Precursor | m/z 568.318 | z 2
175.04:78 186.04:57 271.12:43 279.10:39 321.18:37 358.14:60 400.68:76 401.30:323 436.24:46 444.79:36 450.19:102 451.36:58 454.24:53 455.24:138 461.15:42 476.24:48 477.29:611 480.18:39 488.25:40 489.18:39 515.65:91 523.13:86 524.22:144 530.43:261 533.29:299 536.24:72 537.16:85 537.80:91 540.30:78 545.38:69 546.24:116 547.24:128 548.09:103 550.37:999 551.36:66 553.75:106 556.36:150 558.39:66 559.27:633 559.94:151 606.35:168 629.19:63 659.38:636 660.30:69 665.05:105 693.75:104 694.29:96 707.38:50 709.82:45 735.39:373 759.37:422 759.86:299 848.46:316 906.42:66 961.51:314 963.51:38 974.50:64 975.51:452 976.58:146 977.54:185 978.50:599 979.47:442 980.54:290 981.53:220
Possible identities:
- [+304.2071]-GDEELLR (prob. 50%)
- [+304.2071]-GDEEILR (prob. 50%)
Mass alone cannot separate the I and L versions.
Observed mass: 1134.621 Da
Peak assignments (first sequence): 175.04 (y1); 271.12 (y2-17); 401.30 (y3); 477.29 (b2); 530.43 (y4); 559.27 (precursor-18^2); 606.35 (b3); 659.38 (y5); 660.30 (y5 isotope); 707.38 (a4); 735.39 (b4); 848.46 (b5); 961.51 (b6)

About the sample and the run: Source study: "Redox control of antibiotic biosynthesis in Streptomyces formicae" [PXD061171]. Sample: Streptomyces formicae. Sample conditions: material: whole-cell biomass; medium: SFM agar; time: 5 days growth. Proteins were proteolysed with trypsin. Tandem mass spectra were obtained on Orbitrap Eclipse by means of CID fragmentation. MS2 resolution: low (0.5 m/z tolerance).